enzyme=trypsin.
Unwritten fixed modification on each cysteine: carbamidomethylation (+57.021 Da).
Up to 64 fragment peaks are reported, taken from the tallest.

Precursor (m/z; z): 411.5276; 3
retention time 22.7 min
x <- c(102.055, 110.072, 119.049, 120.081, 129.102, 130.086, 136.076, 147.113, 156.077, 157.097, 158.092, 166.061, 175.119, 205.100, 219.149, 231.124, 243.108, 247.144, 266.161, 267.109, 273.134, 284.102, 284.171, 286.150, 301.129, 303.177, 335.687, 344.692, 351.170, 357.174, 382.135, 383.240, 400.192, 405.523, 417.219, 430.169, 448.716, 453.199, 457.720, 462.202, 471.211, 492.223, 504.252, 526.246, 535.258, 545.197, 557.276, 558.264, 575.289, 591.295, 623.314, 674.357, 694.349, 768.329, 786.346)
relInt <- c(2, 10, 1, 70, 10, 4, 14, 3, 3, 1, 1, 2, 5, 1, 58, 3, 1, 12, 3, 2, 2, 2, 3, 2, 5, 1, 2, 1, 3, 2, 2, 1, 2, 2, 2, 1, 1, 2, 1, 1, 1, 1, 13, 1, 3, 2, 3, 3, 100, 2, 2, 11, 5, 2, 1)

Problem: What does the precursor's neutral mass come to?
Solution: Computed: 1231.561 Da. Method: (m/z − 1.00728) × 3.

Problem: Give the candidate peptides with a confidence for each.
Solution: YHEDFEKHK
Confidence: 0.99

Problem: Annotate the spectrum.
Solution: y1+ at 147.113 | y2+ at 284.171 | y5++ at 344.692 | y8++ at 535.258 | y8+++ at 357.174 | b2+ at 301.129 | b3+ at 430.169 | b4+ at 545.197 | y1-H2O+ at 129.102 | y1-NH3+ at 130.086 | y2-H2O+ at 266.161 | y5-H2O++ at 335.687 | y7-H2O++ at 457.720 | y8-H2O++ at 526.246 | a2+ at 273.134 | p-H2O+++ at 405.523 | int(HED) at 382.135 | immonium E at 102.055 | immonium H at 110.072 | immonium F at 120.081 | immonium Y at 136.076
Probably co-isolated: FVASNQR [z=2] - y1+ at 175.119 | b2+ at 247.144 | y2+ at 303.177 | y3+ at 417.219 | y4+ at 504.252 | y5+ at 575.289 | y6+ at 674.357